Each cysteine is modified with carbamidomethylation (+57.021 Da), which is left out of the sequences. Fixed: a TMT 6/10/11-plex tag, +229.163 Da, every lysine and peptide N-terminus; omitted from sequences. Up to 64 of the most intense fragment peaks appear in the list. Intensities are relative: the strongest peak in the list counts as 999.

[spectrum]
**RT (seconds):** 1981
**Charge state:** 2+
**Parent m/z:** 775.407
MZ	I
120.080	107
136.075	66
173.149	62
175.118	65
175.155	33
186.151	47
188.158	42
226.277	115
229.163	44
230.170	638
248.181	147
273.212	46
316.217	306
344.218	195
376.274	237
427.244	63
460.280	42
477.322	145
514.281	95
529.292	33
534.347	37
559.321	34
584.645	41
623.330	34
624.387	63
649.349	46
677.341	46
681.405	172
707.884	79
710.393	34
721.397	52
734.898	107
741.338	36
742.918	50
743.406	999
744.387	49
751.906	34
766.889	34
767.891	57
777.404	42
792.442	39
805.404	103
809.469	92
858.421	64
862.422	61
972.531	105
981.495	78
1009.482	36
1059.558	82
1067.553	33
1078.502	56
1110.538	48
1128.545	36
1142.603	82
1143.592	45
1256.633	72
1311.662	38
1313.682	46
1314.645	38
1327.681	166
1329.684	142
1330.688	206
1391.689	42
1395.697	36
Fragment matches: 376.274 y1 +K | 477.322 y2 +T | 624.387 y3 +F | 681.405 y4 +G | 809.469 y5 +Q | 972.531 y6 +Y | 1059.558 y7 +S | 344.218 b1 +N | 741.338 b4 +M(+15.99)SY | 792.442 y5-NH3 | 1142.603 y8-CH4SO | 514.281 b3-CH4SO | 677.341 b4-CH4SO | 805.404 b5-CH4SO | 862.422 b6-CH4SO | 1110.538 b8-CH4SO | 316.217 a1 | 743.406 precursor-CH4SO++ | 766.889 precursor-NH3++ | 120.080 Imm-F | 136.075 Imm-Y | 230.170 whole tag
Top candidate: NM(+15.99)SYQGFTK [firm]
PTMs: oxidation on M2
Molecular formula: C63[13C]8H110N14[15N]2O20S
Calculated mass: 1548.8012 Da
Share of listed intensity explained: 59%
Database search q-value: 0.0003
From protein: Leucine--tRNA ligase, cytoplasmic (LARS1, Q9P2J5)
Residues: 333-341
Taxon: Homo sapiens
Residues whose order the peaks leave open: none

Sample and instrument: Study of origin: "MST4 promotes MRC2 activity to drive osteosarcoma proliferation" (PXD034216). Biological source: Homo sapiens. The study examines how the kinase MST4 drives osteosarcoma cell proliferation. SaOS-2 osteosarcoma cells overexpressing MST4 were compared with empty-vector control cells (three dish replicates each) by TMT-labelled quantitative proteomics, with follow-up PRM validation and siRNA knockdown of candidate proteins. Sample conditions: strain: SaOS-2; material: osteosarcoma cells; tmt mix: MST4 overexpression and empty vector control, three replicates each. Enzymatic digestion was performed using trypsin. These are HCD spectra acquired on Orbitrap Fusion.